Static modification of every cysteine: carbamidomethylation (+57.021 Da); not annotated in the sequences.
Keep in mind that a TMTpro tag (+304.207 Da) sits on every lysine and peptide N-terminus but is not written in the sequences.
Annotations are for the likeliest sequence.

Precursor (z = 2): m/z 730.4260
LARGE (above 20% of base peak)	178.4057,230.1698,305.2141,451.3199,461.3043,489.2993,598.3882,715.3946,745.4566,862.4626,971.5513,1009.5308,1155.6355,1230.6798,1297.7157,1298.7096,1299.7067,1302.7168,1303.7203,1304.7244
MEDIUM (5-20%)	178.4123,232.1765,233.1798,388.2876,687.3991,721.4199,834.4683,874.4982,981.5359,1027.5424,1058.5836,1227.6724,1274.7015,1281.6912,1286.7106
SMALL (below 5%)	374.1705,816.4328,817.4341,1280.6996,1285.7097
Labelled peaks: intact tag = 305.2141, int PEF = 374.1705, y1 = 451.3199, a2 = 461.3043, b2 = 489.2993, y2 = 598.3882, a4 = 687.3991, b4 = 715.3946, precursor-H2O++ = 721.4199, y3 = 745.4566, a5 = 834.4683, b5 = 862.4626, y4 = 874.4982, y5 = 971.5513, a6 = 981.5359, b6 = 1009.5308, y6 = 1058.5836
Interpretation: PSPEFFK (prob. 99%)
Modifications: only the fixed ones
Elemental formula: C58[13C]14H108N10[15N]4O17
Calculated monoisotopic mass: 1458.8368 Da
Error: +0.4 ppm
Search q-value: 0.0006
Protein's organism: Homo sapiens
Measured neutral mass: 1458.837 Da
Order taken from the database: none

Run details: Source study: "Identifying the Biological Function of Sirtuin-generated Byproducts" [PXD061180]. The specimen is from Homo sapiens. The sample: strain: HCT116; material: cell lysate; extract: soluble fraction after 48-58 °C heat gradient; multiplexed treatments: water control, O-acetyl-ADP-ribose, ADP-ribose, nicotinamide, NAD, AMP (1 mM each). Cleaved with trypsin. Acquisition: HCD on Orbitrap Fusion Lumos.